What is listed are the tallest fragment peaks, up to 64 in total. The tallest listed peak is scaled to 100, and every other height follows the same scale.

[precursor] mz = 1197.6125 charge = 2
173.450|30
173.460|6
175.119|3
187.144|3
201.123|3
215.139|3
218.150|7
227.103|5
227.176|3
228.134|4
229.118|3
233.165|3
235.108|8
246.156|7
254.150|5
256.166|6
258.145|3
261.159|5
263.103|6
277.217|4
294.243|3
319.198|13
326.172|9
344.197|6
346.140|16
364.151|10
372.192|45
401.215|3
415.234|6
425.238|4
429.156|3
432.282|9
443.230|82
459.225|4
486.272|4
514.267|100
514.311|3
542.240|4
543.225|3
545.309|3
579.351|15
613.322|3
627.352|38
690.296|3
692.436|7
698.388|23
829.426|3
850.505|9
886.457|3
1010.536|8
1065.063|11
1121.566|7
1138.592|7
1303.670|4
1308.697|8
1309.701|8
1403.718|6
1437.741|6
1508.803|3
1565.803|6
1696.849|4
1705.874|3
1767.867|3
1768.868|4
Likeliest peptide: (-17.03)-QFLAALAMGAEGIQC(+57.02)GTIFLTAK - 99%
Formula: C108H172N26O31S2; Calculated mass: 2393.2123 Da; Mass error: -0.8 ppm; Explained intensity: 71%; Residues whose order the peaks leave open: Q1-L3, G12-I13, G16-T17, A22-K23
Marked peaks:
* 218.150 = y2
* 319.198 = y3
* 432.282 = y4
* 579.351 = y5
* 692.436 = y6
* 850.505 = y8
* 1010.536 = y9
* 1138.592 = y10
* 1308.697 = y12
* 1437.741 = y13
* 1565.803 = y15
* 1696.849 = y16
* 1767.867 = y17
* 372.192 = b3
* 443.230 = b4
* 514.267 = b5
* 627.352 = b6
* 698.388 = b7
* 829.426 = b8
* 886.457 = b9
* 201.123 = y2-NH3
* 1121.566 = y10-NH3
* 344.197 = a3
* 415.234 = a4
* 486.272 = a5
* 187.144 = int(TI-CO)
* 215.139 = int(TI)
* 233.165 = int(FL-CO)
* 256.166 = int(LAA)
* 261.159 = int(FL)
* 1309.701 = y12 isotope
* 1768.868 = y17 isotope

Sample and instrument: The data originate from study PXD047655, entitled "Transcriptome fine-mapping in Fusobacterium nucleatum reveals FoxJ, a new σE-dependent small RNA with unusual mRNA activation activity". Derived from Fusobacterium nucleatum subsp. nucleatum ATCC 23726. Experimental condition: strain: ATCC 23726; material: cells; genome: NZ_CP028109.1. The peptides come from proteins digested with trypsin. Acquisition details: instrument Orbitrap Fusion, fragmentation HCD.